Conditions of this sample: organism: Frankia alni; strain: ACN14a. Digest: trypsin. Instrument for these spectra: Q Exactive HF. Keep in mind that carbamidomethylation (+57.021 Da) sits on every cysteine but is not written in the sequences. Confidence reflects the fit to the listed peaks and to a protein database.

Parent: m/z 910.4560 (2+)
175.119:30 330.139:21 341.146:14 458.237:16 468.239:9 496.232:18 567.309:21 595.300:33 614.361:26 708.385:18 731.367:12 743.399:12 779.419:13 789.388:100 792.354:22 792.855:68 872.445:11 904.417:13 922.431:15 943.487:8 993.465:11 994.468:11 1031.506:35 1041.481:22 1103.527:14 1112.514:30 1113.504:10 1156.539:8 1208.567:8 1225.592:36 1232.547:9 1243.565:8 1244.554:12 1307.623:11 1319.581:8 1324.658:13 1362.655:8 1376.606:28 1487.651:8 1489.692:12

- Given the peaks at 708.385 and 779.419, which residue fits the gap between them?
  The gap equals 71.034 and corresponds to alanine (A), which has a residue mass of 71.037.

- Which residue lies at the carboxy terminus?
  R = arginine.

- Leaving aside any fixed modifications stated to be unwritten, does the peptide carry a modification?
  No, there is none to report.

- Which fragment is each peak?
  175.12  y1+
458.24  y4+
789.39  y7+
904.42  y8+
1041.48  y9+
1112.51  y10+
1225.59  y11+
1324.66  y12+
731.37  y13++
496.23  b5+
595.30  b6+
708.39  b7+
779.42  b8+
1031.51  b10+
1362.66  b13+
1208.57  y11-NH3+
1307.62  y12-NH3+
468.24  a5+
567.31  a6+

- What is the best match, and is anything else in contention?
  GLGMHVIAHDPYAPADR
Estimated probability: 0.90
Could also be: none

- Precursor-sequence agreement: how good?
  From the calculated m/z, 910.4490, an error of +7.6 ppm follows.